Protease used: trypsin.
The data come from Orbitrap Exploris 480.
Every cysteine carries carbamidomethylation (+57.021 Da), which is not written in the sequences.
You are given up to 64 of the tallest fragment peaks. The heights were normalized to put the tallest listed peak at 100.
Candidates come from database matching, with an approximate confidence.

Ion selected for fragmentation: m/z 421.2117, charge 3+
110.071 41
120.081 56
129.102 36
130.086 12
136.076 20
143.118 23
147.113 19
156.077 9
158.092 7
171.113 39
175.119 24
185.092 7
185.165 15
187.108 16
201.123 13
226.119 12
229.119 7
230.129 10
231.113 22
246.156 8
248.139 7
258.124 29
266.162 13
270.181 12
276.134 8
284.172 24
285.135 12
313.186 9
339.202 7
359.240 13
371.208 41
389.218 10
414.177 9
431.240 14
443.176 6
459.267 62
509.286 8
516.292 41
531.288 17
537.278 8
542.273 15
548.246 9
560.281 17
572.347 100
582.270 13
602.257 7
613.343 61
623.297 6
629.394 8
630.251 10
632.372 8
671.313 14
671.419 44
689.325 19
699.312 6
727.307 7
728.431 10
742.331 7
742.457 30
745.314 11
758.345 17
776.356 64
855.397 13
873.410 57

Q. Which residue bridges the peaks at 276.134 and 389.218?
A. Gap of 113.084 observed, consistent with residue mass 113.084 for leucine or isoleucine (L/I).

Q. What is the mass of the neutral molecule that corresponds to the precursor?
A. The m/z less the proton mass (1.00728), all multiplied by 3, is 1260.613 Da.

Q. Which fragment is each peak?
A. 147.11 -> y1 +K | 284.17 -> y2 +H | 431.24 -> y3 +F | 560.28 -> y4 +E | 689.33 -> y5 +E | 776.36 -> y6 +S | 873.41 -> y7 +P | 276.13 -> b2 +QF | 389.22 -> b3 +I | 129.10 -> y1-H2O | 130.09 -> y1-NH3 | 266.16 -> y2-H2O | 542.27 -> y4-H2O | 671.31 -> y5-H2O | 758.35 -> y6-H2O | 855.40 -> y7-H2O | 258.12 -> b2-H2O | 371.21 -> b3-H2O | 248.14 -> a2 | 414.18 -> int. EFH | 443.18 -> int. PSEE | 727.31 -> int. PSEEFH | 110.07 -> imm(H) | 120.08 -> imm(F)

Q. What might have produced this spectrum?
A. QFIPSEEFHK (0.99)

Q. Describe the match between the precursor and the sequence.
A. The calculated m/z equals 421.2119; accordingly, the error equals -0.5 ppm.

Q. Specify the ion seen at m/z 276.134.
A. The peak at m/z 276.134 is assigned to b2, which represents the first 2 residues (QF), charge 1+.

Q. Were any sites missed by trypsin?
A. None were missed.